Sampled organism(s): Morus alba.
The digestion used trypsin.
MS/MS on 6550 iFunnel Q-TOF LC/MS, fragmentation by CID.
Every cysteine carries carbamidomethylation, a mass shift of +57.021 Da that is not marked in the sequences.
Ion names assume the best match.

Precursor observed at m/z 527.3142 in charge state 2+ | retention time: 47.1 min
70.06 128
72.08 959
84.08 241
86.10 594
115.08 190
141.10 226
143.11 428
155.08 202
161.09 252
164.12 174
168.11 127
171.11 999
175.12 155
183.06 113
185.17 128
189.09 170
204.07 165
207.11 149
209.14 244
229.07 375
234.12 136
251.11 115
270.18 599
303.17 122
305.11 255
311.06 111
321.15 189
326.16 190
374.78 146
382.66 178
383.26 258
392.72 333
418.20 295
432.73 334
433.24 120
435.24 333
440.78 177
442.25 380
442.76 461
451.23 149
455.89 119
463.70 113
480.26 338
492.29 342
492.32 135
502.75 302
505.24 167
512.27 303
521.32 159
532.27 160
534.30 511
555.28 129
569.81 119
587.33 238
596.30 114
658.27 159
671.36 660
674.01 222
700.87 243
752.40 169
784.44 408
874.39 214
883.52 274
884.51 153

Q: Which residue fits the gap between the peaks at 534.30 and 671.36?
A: The difference is 137.06, which corresponds to histidine (H), residue mass 137.06.

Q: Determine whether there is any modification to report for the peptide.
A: None.

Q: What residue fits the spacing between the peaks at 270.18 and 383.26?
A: Subtraction gives 113.08, which matches the residue mass of leucine or isoleucine (L/I) (113.08).

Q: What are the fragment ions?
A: y1 (175.12), y3 (435.24), y4 (534.30), y5 (671.36), y6 (784.44), y6^2+ (392.72), y7 (883.52), y7^2+ (442.25), b2 (171.11), b3 (270.18), b4 (383.26), y2-NH3 (321.15), y3-NH3 (418.20), a2 (143.11), immonium P (70.06), immonium V (72.08), immonium L/I (86.10)

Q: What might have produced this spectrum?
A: AVVIHVPYR
ID confidence: 99%

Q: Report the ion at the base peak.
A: m/z 171.11 is identified as b2, representing the first 2 residues (AV), charge 1+.

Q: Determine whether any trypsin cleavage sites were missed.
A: None present.

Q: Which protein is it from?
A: 40S ribosomal protein S7 (L484_019950, W9R7J6, Morus notabilis), residues 60 to 68.